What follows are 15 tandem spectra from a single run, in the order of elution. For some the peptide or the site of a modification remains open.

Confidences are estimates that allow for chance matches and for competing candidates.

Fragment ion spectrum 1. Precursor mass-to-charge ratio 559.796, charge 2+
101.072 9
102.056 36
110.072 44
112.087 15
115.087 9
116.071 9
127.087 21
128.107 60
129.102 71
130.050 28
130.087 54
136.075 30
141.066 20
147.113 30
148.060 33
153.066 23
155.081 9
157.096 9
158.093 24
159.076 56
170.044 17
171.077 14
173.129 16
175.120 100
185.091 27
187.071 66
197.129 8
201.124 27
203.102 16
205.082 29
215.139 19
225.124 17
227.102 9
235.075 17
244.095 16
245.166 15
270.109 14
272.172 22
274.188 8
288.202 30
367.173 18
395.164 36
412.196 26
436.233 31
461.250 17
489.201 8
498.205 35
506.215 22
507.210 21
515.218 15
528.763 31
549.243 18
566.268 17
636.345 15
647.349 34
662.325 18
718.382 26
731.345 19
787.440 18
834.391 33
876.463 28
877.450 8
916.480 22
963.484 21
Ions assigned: 102.056 (imm E); 112.087 (imm R-NH3); 158.093 (y1-NH3); 175.120 (y1); 185.091 (b2-H2O); 203.102 (b2); 461.250 (y4); 787.440 (y7); 916.480 (y8)
Candidate sequences:
1) TTENLVNTAR (65%)
Measured neutral mass: 1117.577 Da

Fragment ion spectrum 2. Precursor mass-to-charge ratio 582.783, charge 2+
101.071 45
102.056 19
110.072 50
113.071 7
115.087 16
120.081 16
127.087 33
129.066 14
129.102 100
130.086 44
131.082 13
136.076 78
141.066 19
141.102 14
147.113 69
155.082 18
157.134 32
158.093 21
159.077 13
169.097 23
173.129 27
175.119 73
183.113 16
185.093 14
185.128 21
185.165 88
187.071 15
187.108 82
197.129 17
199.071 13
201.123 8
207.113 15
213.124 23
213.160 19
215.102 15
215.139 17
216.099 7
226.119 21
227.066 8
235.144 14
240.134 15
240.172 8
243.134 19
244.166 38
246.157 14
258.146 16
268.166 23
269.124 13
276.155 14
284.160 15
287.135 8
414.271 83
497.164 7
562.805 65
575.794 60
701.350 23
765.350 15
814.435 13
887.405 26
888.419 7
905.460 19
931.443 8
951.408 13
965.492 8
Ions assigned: 101.071 (imm Q); 129.102 (y1-H2O); 130.086 (y1-NH3); 131.082 (a2); 141.066 (b2-H2O); 147.113 (y1); 159.077 (b2); 269.124 (b3-H2O); 287.135 (b3); 701.350 (y7-CH4SO); 765.350 (y7); 814.435 (y8-CH4SO)
Candidate sequences:
1) ASQLGDM[+15.9949]DALK (70%)
Measured neutral mass: 1163.551 Da

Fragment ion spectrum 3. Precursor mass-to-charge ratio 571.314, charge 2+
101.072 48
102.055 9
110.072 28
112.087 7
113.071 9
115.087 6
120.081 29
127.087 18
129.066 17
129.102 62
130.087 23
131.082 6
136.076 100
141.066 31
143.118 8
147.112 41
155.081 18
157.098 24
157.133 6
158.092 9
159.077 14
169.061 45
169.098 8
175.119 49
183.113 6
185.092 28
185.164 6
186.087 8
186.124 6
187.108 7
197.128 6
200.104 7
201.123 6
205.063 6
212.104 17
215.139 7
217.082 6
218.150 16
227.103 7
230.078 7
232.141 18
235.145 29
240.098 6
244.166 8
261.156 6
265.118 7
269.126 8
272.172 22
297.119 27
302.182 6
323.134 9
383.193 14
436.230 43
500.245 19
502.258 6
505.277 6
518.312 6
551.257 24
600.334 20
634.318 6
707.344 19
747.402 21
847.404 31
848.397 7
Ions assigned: 101.072 (a1); 129.102 (y1-H2O); 130.087 (y1-NH3); 147.112 (y1); 200.104 (b2); 201.123 (y2-NH3); 218.150 (y2); 240.098 (b3-NH3); 600.334 (y6)
Candidate sequences:
1) QAGTLAPAVDAK (65%)
Measured neutral mass: 1140.613 Da

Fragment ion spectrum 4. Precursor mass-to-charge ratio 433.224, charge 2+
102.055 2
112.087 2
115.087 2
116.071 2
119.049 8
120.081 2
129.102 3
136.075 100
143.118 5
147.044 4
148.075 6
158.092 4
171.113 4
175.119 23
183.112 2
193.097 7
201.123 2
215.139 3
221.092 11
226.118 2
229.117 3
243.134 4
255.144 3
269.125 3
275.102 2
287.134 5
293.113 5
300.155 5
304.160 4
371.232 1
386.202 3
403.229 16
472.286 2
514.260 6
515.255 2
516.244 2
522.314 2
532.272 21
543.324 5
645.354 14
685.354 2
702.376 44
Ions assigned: 102.055 (imm E); 112.087 (imm R-NH3); 136.075 (imm Y); 143.118 (GL-CO internal); 158.092 (y1-NH3); 171.113 (GL internal); 175.119 (y1); 193.097 (a2); 201.123 (EV-CO internal); 215.139 (LE-CO internal); 221.092 (b2); 229.117 (EV internal); 243.134 (LE internal); 287.134 (y2-NH3); 300.155 (GLE internal); 304.160 (y2); 386.202 (y3-NH3); 403.229 (y3); 514.260 (y4-H2O); 532.272 (y4); 645.354 (y5); 685.354 (y6-NH3); 702.376 (y6)
Candidate sequences:
1) YGLEVER (99%)
Elemental formula: C38H60N10O13
Bonds covered: 6 of 6
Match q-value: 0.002
Measured neutral mass: 864.433 Da
Residues the ladder does not order: none

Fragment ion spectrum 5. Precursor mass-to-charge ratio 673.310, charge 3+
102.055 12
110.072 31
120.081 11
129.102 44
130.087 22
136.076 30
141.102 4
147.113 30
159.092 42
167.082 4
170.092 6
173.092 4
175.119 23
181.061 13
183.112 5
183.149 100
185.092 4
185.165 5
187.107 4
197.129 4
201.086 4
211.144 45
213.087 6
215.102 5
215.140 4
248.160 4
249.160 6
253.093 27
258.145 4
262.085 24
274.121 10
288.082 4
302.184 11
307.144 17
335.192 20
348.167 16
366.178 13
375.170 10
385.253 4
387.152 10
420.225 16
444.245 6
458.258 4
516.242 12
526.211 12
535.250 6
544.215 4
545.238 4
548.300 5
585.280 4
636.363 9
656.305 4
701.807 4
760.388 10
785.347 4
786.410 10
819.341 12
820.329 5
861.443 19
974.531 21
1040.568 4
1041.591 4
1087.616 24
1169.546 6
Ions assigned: 102.055 (a1); 110.072 (imm H); 120.081 (imm F); 129.102 (y1-H2O); 130.087 (y1-NH3); 136.076 (imm Y); 147.113 (y1); 173.092 (b3 2+); 307.144 (y2); 535.250 (y4); 785.347 (y6)
Candidate sequences:
1) ESKEFLNTM[+15.9949]HSYLDC[+57.0215]K (30%)
Measured neutral mass: 2016.908 Da

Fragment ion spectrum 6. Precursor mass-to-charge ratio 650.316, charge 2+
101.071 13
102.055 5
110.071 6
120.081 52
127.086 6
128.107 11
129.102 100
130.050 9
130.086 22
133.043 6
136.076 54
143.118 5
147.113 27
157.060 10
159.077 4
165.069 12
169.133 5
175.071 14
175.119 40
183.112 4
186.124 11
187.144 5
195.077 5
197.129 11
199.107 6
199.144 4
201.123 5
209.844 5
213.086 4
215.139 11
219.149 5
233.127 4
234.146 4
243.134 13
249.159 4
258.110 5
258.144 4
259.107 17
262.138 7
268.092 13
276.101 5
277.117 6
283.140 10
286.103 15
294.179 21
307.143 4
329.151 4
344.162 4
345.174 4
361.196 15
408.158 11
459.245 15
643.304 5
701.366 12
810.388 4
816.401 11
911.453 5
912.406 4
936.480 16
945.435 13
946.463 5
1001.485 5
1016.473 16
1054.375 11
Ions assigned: none
Candidate sequences: none found
Measured neutral mass: 1298.617 Da

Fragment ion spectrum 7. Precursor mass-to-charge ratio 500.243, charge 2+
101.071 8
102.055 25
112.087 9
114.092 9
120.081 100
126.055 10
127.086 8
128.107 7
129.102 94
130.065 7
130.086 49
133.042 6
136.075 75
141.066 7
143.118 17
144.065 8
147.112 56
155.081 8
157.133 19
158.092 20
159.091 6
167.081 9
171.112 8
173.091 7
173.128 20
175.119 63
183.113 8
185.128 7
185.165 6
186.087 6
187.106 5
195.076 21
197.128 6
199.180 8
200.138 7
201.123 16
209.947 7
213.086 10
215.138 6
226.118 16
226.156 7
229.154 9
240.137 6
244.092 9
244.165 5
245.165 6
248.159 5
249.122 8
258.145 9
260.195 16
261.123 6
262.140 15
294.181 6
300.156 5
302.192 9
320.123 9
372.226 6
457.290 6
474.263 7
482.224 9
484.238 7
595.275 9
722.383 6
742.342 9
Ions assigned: none
Candidate sequences: no reliable match
Measured neutral mass: 998.471 Da

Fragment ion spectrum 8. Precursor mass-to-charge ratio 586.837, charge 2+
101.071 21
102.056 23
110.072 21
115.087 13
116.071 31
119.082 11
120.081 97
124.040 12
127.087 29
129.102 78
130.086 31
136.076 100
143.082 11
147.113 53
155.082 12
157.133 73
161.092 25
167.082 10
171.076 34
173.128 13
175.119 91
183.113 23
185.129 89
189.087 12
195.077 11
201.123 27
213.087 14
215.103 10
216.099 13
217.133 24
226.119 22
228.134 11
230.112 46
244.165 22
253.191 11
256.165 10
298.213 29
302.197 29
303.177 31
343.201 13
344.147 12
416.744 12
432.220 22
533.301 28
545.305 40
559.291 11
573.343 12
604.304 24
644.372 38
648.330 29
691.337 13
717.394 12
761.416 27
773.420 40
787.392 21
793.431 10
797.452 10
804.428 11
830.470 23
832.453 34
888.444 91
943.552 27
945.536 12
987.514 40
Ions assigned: 101.071 (imm Q); 102.056 (imm E); 175.119 (y1); 213.087 (b2-NH3); 230.112 (b2); 343.201 (b3); 604.304 (y6); 717.394 (y7); 830.470 (y8); 943.552 (y9)
Candidate sequences:
1) TQLLIGGESVR (85%)
Elemental formula: C50H89N15O17
Bonds covered: 5 of 10
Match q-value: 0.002
Measured neutral mass: 1171.659 Da
Residues the ladder does not order: T1-Q2, G6-V10

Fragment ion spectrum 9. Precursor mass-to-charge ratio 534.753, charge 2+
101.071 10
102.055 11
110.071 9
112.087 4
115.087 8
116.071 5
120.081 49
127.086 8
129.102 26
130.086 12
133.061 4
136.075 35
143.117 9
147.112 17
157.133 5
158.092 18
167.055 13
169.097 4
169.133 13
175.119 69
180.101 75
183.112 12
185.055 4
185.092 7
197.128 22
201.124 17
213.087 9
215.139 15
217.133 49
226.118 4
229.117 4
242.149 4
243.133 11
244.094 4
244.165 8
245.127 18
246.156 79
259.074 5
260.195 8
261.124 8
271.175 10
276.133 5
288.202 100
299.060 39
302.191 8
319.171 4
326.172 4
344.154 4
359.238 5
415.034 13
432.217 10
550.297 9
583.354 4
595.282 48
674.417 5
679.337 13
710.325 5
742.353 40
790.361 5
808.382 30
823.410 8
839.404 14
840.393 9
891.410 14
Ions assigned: 102.055 (imm E); 112.087 (imm R-NH3); 120.081 (imm F); 158.092 (y1-NH3); 175.119 (y1); 197.128 (b2-CH4SO); 261.124 (b2); 271.175 (y2-NH3); 288.202 (y2); 326.172 (b3-CH4SO); 550.297 (y4); 679.337 (y5); 808.382 (y6)
Candidate sequences:
1) LM[+15.9949]EEFDLR (80%)
Measured neutral mass: 1067.491 Da

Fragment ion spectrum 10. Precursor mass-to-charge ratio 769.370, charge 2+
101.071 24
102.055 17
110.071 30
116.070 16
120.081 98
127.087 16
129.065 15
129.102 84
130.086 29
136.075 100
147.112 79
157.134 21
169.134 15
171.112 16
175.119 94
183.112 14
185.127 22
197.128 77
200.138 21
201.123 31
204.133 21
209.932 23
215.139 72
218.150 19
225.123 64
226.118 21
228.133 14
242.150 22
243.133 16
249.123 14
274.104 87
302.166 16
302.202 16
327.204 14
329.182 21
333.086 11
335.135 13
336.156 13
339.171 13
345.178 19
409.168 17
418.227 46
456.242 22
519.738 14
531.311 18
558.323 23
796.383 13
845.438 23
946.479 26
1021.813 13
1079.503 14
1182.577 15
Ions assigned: 101.071 (imm Q); 102.055 (a1); 120.081 (imm F); 129.102 (y1-H2O); 130.086 (y1-NH3); 147.112 (y1); 200.138 (y2-H2O); 201.123 (y2-NH3); 215.139 (a2); 218.150 (y2); 225.123 (b2-H2O); 243.133 (b2); 329.182 (y3-H2O); 336.156 (SFT internal); 418.227 (y4); 531.311 (y5); 845.438 (y8); 946.479 (y9)
Candidate sequences:
1) ELDSFTDAQIAEAK (95%)
Elemental formula: C66H104N16O26
Bonds covered: 7 of 13
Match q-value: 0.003
Measured neutral mass: 1536.725 Da
Residues the ladder does not order: E1-L2, D3-F5, D7-Q9, A11-E12

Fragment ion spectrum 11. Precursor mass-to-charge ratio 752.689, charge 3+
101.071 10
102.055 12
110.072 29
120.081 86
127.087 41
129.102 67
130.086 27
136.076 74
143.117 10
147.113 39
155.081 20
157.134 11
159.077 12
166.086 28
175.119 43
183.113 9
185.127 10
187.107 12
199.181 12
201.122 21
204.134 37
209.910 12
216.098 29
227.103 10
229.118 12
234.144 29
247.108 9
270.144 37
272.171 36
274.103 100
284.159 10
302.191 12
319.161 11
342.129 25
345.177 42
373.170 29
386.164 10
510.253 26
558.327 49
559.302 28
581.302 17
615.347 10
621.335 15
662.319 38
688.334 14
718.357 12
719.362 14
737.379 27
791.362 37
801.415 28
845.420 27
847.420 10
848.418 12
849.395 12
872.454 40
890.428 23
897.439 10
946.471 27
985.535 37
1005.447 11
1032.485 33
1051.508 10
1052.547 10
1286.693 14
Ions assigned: 101.071 (imm Q); 102.055 (imm E); 110.072 (imm H); 120.081 (imm F); 175.119 (y1); 342.129 (PED internal); 621.335 (b5); 662.319 (y6); 791.362 (y7); 890.428 (y8); 897.439 (b7); 1005.447 (y9)
Candidate sequences:
1) HQLELFEAGPEDVESNTQGR (90%)
Elemental formula: C95H146N28O36
Bonds covered: 7 of 19
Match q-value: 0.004
Measured neutral mass: 2255.045 Da
Residues the ladder does not order: H1-L5, F6-E7, A8-E11, S15-G19
Probable co-eluting peptide: TGDVVGAWC[+57.0215]PSGIGK, 2+, precursor 752.37. Ions: 147.113 (y1); 159.077 (b2); 204.134 (y2); 274.103 (b3); 373.170 (b4); 718.357 (y7); 1032.485 (y10)

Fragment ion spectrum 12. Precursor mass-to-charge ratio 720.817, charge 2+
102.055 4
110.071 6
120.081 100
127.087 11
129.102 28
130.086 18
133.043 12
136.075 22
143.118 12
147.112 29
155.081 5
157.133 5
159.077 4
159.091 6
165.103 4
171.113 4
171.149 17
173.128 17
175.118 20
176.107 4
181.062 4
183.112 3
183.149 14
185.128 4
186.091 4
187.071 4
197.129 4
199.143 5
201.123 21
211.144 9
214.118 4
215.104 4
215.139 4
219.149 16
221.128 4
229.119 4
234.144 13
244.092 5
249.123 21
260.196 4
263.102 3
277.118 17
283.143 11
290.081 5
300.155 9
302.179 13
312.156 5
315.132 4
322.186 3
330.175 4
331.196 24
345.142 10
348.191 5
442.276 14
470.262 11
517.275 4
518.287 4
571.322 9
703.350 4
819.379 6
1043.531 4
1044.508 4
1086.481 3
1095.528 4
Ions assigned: 102.055 (imm E); 120.081 (imm F); 129.102 (y1-H2O); 130.086 (y1-NH3); 133.043 (imm C(cam)); 147.112 (y1); 159.091 (imm W); 219.149 (a2); 234.144 (y2); 331.196 (y3); 517.275 (y4)
Candidate sequences:
1) VFC[+57.0215]EC[+57.0215]IDWPSK (50%)
Measured neutral mass: 1439.619 Da

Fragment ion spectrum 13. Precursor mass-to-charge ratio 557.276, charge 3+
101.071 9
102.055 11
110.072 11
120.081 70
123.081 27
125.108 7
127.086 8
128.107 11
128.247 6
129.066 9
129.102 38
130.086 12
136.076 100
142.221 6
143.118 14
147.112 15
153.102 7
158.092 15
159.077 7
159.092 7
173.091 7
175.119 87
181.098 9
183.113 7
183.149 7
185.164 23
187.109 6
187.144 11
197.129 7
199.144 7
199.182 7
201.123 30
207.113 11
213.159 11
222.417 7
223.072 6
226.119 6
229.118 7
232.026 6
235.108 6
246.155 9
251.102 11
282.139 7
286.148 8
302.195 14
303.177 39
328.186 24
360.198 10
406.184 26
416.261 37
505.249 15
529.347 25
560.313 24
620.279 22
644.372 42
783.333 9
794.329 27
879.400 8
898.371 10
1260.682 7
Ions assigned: none
Candidate sequences: unidentified
Measured neutral mass: 1668.806 Da

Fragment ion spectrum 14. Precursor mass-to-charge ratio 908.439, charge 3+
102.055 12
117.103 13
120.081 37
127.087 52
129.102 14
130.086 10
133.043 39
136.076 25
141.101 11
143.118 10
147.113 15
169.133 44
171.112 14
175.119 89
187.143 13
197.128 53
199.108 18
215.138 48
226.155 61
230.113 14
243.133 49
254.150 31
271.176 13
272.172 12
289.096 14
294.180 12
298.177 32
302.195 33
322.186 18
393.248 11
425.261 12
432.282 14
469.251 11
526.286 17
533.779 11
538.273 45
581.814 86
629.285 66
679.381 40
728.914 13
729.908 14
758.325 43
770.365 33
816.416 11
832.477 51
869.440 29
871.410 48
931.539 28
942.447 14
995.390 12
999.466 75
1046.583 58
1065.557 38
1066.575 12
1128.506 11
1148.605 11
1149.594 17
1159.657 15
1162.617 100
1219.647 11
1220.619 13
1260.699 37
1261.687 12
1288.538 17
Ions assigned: 102.055 (imm E); 133.043 (imm C(cam)); 175.119 (y1); 215.138 (a2); 243.133 (b2); 294.180 (PPV internal); 393.248 (PPVV internal); 425.261 (y3); 526.286 (PVVTE internal); 581.814 (y10 2+); 869.440 (y7); 1065.557 (y9); 1162.617 (y10)
Candidate sequences:
1) LEETLTC[+57.0215]DEVELEPPVVTEDLHR (90%)
Elemental formula: C116H187N29O44S
Bonds covered: 6 of 22
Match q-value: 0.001
Measured neutral mass: 2722.295 Da
Residues the ladder does not order: L1-E2, E3-E13, P15-V16, V17-D20, L21-H22

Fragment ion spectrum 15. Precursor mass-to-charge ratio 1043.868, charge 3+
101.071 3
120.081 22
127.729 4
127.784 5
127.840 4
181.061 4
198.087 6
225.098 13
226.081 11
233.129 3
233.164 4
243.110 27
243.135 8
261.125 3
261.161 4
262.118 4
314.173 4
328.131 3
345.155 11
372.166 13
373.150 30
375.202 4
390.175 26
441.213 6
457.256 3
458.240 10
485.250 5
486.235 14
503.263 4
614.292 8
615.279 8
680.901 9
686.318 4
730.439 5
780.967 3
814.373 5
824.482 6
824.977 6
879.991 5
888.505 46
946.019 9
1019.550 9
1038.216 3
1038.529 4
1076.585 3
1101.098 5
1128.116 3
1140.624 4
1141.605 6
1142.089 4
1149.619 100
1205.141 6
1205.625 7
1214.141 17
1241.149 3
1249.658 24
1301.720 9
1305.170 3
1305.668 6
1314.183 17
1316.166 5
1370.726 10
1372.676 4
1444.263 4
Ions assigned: 101.071 (a1); 375.202 (y3); 485.250 (y4-H2O); 486.235 (y4-NH3); 503.263 (y4); 614.292 (y5-H2O); 615.279 (y5-NH3); 686.318 (y6-NH3); 814.373 (y7-NH3); 1038.216 (parent-NH3 3+); 1076.585 (b19-H2O 2+); 1141.605 (b20-NH3 2+); 1142.089 (y20 2+); 1205.141 (b21-H2O 2+); 1205.625 (b21-NH3 2+); 1214.141 (b21 2+); 1241.149 (b22-NH3 2+); 1249.658 (b22 2+); 1305.170 (b23-H2O 2+); 1305.668 (b23-NH3 2+); 1314.183 (b23 2+)
Candidate sequences:
1) QYQLSVQARLKAQQELVDAEQAEQEAR (55%)
Measured neutral mass: 3128.582 Da

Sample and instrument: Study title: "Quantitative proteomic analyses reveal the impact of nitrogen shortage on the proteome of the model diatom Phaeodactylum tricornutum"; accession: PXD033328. This one is from Phaeodactylum tricornutum. Conditions of this sample: strain: Pt1 CCMP2561; material: cells; time: 7 days. Cleaved with trypsin. Mass spectrometer: Q Exactive HF. Fragmentation method: HCD.